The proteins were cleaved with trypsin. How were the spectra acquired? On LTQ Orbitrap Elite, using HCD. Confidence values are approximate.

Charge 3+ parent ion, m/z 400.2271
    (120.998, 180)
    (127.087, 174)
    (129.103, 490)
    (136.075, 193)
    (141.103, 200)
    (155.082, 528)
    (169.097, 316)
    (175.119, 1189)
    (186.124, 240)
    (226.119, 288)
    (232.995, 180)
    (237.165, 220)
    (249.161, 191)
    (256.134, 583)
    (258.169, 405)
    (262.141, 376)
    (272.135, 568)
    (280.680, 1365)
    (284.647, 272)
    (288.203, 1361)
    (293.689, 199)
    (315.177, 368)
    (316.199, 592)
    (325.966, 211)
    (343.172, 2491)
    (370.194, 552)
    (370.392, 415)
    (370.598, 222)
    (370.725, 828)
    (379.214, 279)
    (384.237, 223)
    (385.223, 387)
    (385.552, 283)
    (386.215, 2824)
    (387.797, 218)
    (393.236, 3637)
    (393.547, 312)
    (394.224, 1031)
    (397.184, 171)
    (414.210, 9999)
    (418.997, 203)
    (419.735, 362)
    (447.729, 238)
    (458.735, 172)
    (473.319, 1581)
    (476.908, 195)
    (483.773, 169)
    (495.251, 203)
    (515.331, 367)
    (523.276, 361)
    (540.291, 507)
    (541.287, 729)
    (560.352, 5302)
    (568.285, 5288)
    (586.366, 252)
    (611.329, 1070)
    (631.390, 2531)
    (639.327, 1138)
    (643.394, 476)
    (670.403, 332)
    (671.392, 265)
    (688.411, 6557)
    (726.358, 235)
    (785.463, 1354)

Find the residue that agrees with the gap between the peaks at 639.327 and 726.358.
Between the peaks lies a gap of 87.031, matching serine (S), for which the residue mass is 87.032.

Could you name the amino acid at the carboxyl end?
R, that is, arginine.

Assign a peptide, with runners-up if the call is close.
RDAAPGASK[+57.0215]LR
Conf.: highly likely, 90%
Other candidates: nothing close

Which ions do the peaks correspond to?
{"175.119": "y1", "288.203": "y2", "473.319": "y3", "237.165": "y3^2", "560.352": "y4", "280.680": "y4^2", "631.390": "y5", "316.199": "y5^2", "688.411": "y6", "785.463": "y7", "393.236": "y7^2", "272.135": "b2", "343.172": "b3", "414.210": "b4", "256.134": "b5^2", "568.285": "b6", "284.647": "b6^2", "639.327": "b7", "726.358": "b8", "670.403": "y6-H2O", "397.184": "b4-NH3", "447.729": "b9-NH3^2", "315.177": "a3", "386.215": "a4", "540.291": "a6", "611.329": "a7", "394.224": "precursor-H2O^3", "127.087": "internal PG-CO", "141.103": "internal AP-CO", "155.082": "internal PG", "169.097": "internal AP", "226.119": "internal APG"}

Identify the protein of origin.
Cyclic GMP-AMP synthase (CGAS, Q8N884), residues 156 to 166.